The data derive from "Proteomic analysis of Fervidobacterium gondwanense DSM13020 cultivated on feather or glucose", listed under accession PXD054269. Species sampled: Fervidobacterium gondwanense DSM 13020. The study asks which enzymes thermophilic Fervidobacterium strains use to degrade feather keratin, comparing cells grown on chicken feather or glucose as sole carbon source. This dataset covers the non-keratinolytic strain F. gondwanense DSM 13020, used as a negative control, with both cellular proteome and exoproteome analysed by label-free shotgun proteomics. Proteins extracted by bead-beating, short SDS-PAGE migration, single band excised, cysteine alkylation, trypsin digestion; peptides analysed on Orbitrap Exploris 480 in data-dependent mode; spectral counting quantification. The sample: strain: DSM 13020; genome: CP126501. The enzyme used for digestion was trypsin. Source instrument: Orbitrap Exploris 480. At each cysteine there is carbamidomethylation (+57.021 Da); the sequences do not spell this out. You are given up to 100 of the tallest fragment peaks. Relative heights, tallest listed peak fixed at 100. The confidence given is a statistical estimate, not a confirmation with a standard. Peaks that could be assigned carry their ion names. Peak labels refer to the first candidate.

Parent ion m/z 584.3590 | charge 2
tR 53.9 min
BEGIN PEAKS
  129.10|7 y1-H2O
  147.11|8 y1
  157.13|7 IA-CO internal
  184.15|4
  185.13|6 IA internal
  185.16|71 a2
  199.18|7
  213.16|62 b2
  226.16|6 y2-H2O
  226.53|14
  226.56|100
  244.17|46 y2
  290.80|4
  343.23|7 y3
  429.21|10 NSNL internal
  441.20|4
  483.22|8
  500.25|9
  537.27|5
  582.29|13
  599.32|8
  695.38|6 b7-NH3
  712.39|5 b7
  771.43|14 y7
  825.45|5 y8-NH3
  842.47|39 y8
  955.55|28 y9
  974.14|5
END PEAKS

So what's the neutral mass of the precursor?
The m/z less the proton mass (1.00728), all multiplied by 2, is 1166.703 Da.

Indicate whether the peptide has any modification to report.
No.

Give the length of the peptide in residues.
Residues: 11.

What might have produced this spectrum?
VLIANSNLVPK - near certain, 99%